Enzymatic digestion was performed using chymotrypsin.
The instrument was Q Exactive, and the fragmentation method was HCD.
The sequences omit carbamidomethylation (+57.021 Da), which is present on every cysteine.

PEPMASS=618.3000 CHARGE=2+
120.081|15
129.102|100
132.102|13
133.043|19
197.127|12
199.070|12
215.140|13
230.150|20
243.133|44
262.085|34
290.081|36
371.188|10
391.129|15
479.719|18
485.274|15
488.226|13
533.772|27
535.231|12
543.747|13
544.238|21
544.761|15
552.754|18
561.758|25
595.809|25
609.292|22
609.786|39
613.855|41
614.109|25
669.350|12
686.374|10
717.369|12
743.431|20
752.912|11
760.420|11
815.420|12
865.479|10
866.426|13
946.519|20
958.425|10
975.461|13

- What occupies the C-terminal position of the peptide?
  Leucine or isoleucine (L/I)

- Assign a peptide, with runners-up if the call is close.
  CETKKEAQEL
Confidence: 0.99

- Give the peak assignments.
  m/z 132.102: y1
m/z 133.043: a1
m/z 230.150: int(TK)
m/z 243.133: y2-H2O
m/z 262.085: a2
m/z 290.081: b2
m/z 371.188: y3-H2O
m/z 391.129: b3
m/z 479.719: b8-NH3^2
m/z 488.226: b8^2
m/z 543.747: b9-H2O^2
m/z 544.238: b9-NH3^2
m/z 552.754: b9^2
m/z 609.292: precursor-H2O^2
m/z 609.786: precursor-NH3^2
m/z 717.369: y6
m/z 946.519: y8
m/z 958.425: b8-NH3
m/z 975.461: b8

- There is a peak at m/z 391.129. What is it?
  The signal at m/z 391.129 is annotated b3: the first 3 residues (CET), charge 1+.